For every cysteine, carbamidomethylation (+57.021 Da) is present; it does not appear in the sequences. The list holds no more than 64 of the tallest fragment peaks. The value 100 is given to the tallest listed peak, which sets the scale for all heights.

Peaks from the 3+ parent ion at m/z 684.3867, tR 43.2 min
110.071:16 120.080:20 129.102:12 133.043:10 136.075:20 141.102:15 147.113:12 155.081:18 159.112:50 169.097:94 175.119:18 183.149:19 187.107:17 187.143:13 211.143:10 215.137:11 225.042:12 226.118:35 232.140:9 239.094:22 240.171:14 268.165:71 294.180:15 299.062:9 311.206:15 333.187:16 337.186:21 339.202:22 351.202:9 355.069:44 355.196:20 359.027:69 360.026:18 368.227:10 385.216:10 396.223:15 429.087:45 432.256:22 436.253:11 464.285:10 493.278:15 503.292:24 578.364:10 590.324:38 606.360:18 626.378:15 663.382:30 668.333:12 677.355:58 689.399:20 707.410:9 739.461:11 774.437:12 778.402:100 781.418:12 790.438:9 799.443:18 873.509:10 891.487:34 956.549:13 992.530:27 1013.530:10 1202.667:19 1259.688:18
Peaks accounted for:
  175.119 y1
  232.140 y2
  333.187 y3
  432.256 y4
  503.292 y5
  590.324 y6
  677.355 y7
  778.402 y8
  891.487 y9
  992.530 y10
  1202.667 y12
  1259.688 y13
  799.443 y17++
  187.107 b2
  355.196 b4
  790.438 y17-H2O++
  169.097 b2-H2O
  337.186 b4-H2O
  436.253 b5-H2O
  159.112 a2
  155.081 int PG
  183.149 int PL-CO
  187.143 int LT-CO
  211.143 int PL
  215.137 int LT
  226.118 int PGA
  268.165 int VPA
  339.202 int PGAL
  396.223 int PGALG
  493.278 int PAVPGA
Top candidate: SVPAVPGALGPLTITSSAVTGR 99%
Formula: C90H155N25O29
Share of listed intensity explained: 59%
Backbone bonds with an ion: 15 of 21
Protein: Polypyrimidine tract-binding protein 3 (PTBP3, O95758)
Position in protein: 324-345
Taxon: Homo sapiens
Stretches of unproven order: S1-V2, P3-A4, P6-L9, P11-L12

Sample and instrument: organism=Homo sapiens. Experimental condition: run type: fraction series; strain: HCCLM3; material: cells; health: hepatocellular carcinoma; method: Q Exactive, data-dependent LC-MS/MS. Fragmentation mode: HCD.